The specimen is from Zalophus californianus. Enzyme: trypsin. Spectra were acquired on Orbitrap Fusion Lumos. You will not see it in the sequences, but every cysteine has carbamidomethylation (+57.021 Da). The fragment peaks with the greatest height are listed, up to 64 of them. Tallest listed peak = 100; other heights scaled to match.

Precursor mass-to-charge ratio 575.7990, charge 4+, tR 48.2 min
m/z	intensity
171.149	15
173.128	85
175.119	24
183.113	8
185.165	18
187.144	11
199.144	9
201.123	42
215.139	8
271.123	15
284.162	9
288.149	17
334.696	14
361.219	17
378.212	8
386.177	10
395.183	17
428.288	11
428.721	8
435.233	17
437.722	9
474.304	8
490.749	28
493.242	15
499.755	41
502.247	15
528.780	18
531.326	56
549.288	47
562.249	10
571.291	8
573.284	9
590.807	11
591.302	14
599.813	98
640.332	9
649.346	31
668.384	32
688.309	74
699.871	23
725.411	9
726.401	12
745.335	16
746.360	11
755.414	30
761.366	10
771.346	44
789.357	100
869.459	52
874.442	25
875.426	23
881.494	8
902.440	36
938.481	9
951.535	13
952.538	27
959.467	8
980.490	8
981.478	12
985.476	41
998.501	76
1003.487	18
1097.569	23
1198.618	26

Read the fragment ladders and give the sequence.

The precursor's neutral mass is 2299.167 Da, given m/z 575.7990 and charge 4+.

Starting from water plus a proton (19.018), the y series reads from the C-terminus:
y1 175.119: +156.101 = R
y3 361.219: +186.100 = possibly S + V (order not shown)
y4 474.304: +113.085 = L/I
y5 531.326: +57.022 = G
y6 668.384: +137.058 = H
y7 755.414: +87.030 = S
y8 869.459: +114.045 = N
y9 998.501: +129.042 = E
y10 1097.569: +99.068 = V
y11 1198.618: +101.049 = T
From the final y ion to the whole peptide (MH+): 1101.56 = residues not identified by this step

b-ion ladder, read starting at the N-terminus, from a single proton (1.007):
b2 288.149: +287.142 = possibly M + R, or T + W (order not shown)
b(n) 573.284: +285.135 = possibly E + R, or V + W (order not shown)
b(n) 688.309: +115.025 = D
b(n) 789.357: +101.048 = T
b(n) 902.440: +113.083 = L/I
b(n) 1003.487: +101.047 = T

Given the precursor mass, the b ion at 1003.487 and the y ion at 1198.618 break bonds that are 99.08 apart: V

Reading, N- to C-terminus: [287.142 Da][285.135 Da]DTLTVTVENSHGL[186.100 Da]R (unresolved stretches are given as masses). Leu and Ile weigh the same, so both are written L.

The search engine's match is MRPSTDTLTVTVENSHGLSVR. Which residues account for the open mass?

The gap of 287.142 is MR, calculated 287.142.
The gap of 285.135 is PST, calculated 285.132.
The gap of 186.100 is SV, calculated 186.100.
The whole peptide comes to 2299.159 Da, against 2299.167 measured.

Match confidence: high, 99%
Assigned peaks: 789.36 [b7] | 599.81 [y11²⁺] | 173.13 [internal TV-CO] | 998.50 [y9] | 688.31 [b6] | 531.33 [y5] | 869.46 [y8] | 549.29 [y10²⁺] | 771.35 [b7-H2O] | 201.12 [internal TV] | 499.76 [y9²⁺] | 985.48 [b9-H2O] | 902.44 [b8] | 668.38 [y6] | 649.35 [y12²⁺] | 755.41 [y7] | 490.75 [y9-H2O²⁺] | 1198.62 [y11] | 874.44 [a8] | 175.12 [y1] | 699.87 [y13²⁺] | 1097.57 [y10] | 1003.49 [b9] | 435.23 [y8²⁺] | 361.22 [y3] | 395.18 [b7²⁺] | 288.15 [b2] | 271.12 [b2-NH3] | 502.25 [b9²⁺] | 493.24 [b9-H2O²⁺] | 591.30 [y11-NH3²⁺] | 334.70 [y6²⁺] | 981.48 [y9-NH3] | 590.81 [y11-H2O²⁺] | 187.14 [internal TL-CO] | 761.37 [a7] | 386.18 [b7-H2O²⁺] | 573.28 [b5] | 474.30 [y4] | 980.49 [y9-H2O] | 215.14 [internal TL] | 183.11 [internal TV-H2O] | 378.21 [y7²⁺] | 571.29 [precursor-H2O⁴⁺]